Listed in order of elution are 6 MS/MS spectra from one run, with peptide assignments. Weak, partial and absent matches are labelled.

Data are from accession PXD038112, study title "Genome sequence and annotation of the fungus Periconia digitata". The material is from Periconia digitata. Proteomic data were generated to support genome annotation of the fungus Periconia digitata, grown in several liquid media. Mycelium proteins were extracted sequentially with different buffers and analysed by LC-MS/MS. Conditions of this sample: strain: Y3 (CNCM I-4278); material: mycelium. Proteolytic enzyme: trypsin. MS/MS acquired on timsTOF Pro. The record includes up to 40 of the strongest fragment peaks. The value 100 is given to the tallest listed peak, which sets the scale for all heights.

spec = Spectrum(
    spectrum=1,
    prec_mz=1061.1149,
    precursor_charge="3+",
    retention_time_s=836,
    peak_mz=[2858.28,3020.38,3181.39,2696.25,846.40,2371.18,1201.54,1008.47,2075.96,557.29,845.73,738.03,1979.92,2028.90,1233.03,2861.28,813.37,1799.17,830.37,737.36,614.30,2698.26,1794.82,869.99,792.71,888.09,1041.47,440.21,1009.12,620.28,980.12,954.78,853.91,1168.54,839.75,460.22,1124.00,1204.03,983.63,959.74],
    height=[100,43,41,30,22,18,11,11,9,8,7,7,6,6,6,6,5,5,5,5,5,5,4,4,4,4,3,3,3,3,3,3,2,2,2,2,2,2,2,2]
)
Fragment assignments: -
Sequences that fit: unidentified

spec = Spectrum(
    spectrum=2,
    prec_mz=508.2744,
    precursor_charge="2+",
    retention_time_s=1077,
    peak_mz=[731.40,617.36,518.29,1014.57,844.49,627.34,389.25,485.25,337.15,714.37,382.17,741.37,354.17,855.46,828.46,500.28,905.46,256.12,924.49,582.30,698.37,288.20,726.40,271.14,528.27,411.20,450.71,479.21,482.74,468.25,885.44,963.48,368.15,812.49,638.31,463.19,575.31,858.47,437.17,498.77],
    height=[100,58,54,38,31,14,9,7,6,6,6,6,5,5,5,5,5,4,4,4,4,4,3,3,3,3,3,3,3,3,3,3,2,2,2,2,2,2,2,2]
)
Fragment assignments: b4-NH3 at 382.17 | y3 at 389.25 | y4-H2O at 500.28 | y4 at 518.29 | y5 at 617.36 | y6-NH3 at 714.37 | y6 at 731.40 | y7 at 844.49
Sequences that fit:
#1 GNLNVETLR: 0.98
Chemical formula: C42H74N14O15
Theoretical neutral mass: 1014.5458 Da
Explained intensity: 63%

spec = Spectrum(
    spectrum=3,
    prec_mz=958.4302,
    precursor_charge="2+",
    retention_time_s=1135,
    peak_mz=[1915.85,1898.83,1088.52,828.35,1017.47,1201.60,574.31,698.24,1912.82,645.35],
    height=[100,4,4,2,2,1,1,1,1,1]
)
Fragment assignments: -
Sequences that fit: unassigned

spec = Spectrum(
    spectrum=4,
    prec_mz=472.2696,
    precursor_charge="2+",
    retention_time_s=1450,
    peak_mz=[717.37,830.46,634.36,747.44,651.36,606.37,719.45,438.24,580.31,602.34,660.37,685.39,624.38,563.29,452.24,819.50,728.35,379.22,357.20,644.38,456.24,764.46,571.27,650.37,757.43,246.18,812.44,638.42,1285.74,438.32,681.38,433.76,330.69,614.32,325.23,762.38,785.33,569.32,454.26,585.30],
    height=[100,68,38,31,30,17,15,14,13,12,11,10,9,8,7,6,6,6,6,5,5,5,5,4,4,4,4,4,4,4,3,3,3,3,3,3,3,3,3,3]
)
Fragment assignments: y2 at 246.18 | b4 at 456.24 | b5 at 569.32 | y5 at 602.34 | y6 at 717.37 | y7-H2O at 812.44 | y7 at 830.46
Sequences that fit:
#1 ILDNLEVK: 0.90
Chemical formula: C42H74N10O14
Theoretical neutral mass: 942.5386 Da
Explained intensity: 40%

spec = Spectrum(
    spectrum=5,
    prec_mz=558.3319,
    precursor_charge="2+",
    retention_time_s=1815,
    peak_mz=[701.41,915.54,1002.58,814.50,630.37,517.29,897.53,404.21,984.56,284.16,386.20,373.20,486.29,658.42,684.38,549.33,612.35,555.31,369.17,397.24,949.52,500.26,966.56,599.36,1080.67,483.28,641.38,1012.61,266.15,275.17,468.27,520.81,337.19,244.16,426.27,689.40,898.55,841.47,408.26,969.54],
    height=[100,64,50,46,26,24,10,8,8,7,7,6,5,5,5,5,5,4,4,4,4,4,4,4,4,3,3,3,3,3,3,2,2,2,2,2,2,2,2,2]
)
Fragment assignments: -
Sequences that fit: unassigned

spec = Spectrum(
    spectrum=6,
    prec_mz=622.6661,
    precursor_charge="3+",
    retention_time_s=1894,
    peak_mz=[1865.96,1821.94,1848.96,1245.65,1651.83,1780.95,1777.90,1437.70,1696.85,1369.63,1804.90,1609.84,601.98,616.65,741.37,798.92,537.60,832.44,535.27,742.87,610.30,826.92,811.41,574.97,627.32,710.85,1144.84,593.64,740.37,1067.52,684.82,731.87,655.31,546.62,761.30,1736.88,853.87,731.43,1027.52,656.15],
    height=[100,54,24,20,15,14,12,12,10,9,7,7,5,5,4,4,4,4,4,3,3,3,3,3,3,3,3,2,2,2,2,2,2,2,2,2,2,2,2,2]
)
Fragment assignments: -
Sequences that fit: unknown